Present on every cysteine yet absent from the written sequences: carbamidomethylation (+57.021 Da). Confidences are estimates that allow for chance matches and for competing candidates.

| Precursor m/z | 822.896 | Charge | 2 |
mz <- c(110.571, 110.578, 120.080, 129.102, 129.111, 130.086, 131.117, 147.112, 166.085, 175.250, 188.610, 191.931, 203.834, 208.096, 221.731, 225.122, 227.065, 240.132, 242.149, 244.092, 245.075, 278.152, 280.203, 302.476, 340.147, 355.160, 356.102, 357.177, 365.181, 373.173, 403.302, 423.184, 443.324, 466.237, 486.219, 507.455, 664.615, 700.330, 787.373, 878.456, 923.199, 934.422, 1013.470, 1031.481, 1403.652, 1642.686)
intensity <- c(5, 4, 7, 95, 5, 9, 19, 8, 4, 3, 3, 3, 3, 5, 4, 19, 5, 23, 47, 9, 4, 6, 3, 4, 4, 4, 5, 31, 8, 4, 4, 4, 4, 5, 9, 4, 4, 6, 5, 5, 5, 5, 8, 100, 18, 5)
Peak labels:
| m/z | ion |
|---|---|
| 1031.481 | y9 |
| 129.102 | y1-18 |
| 242.149 | b2 |
| 357.177 | b3 |
| 225.122 | b2-17 |
| 1403.652 | y12 |
| 130.086 | y1-17 |
| 244.092 | internal QD |
| 486.219 | b4 |
| 365.181 | y3 |
| 147.112 | y1 |
| 1013.470 | y9-18 |
| 120.080 | F immonium |
| 278.152 | y2 |
| 700.330 | y6 |
| 934.422 | y8 |
| 227.065 | internal DE-18 |
| 787.373 | y7 |
| 466.237 | y4 |
| 373.173 | internal DEK |
| 423.184 | internal SSFT |
| 355.160 | internal DEK-18 |
| 245.075 | internal DE |
| 340.147 | b3-17 |
ID: IQDEKPFSSFTSMK
Match confidence: 99%
Intensity explained: 77% | Backbone bonds with an ion: 11 of 13 | Protein: Ras association domain-containing protein 6 (RASSF6, Q6ZTQ3) | Residues: 106-119 | Precursor neutral mass: 1643.777 Da

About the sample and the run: Sample from Homo sapiens. Digested with trypsin. Fragmentation mode: HCD.